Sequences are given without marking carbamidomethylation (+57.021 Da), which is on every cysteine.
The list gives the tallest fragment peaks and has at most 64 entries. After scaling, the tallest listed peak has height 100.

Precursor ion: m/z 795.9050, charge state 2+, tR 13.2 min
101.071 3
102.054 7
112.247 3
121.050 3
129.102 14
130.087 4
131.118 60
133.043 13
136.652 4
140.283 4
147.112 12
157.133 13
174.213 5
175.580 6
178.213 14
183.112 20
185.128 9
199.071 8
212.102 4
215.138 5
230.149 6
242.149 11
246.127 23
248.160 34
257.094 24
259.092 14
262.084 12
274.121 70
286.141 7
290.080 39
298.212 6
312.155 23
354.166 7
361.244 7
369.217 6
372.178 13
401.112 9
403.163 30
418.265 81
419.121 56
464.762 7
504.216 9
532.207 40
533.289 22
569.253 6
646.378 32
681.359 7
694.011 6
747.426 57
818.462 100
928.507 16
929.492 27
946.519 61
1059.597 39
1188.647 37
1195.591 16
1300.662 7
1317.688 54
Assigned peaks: {"147.112": "y_1", "248.160": "y_2", "361.244": "y_3", "418.265": "y_4", "533.289": "y_5", "646.378": "y_6", "747.426": "y_7", "818.462": "y_8", "946.519": "y_9", "1059.597": "y_10", "1188.647": "y_11", "1317.688": "y_12", "274.121": "b_2", "403.163": "b_3", "532.207": "b_4", "129.102": "y_1-H2O", "130.087": "y_1-NH3", "230.149": "y_2-H2O", "928.507": "y_9-H2O", "929.492": "y_9-NH3", "464.762": "y_9-H2O^2", "1300.662": "y_12-NH3", "246.127": "a_2", "504.216": "a_4", "215.138": "int(TL)", "242.149": "int(LQ)", "259.092": "int(EE)", "262.084": "int(CE-CO)", "286.141": "int(LDG)", "290.080": "int(CE)", "354.166": "int(EEL-H2O)", "372.178": "int(EEL)", "401.112": "int(CEE-H2O)", "419.121": "int(CEE)", "101.071": "imm(Q)", "102.054": "imm(E)", "133.043": "imm(C(cam))"}
Call: LCEELQATLDGLTK - confident
Theoretical neutral mass: 1589.7971 Da
Cleavages seen: 12 of 13
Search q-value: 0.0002
Neutral mass: 1589.795 Da
Stretches of unproven order: L1-C2

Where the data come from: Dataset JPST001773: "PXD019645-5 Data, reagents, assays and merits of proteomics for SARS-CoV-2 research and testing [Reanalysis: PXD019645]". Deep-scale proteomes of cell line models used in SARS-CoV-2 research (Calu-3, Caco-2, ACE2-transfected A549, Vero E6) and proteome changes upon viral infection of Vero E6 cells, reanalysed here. Cleaved with trypsin. The spectra were recorded on Orbitrap Fusion Lumos.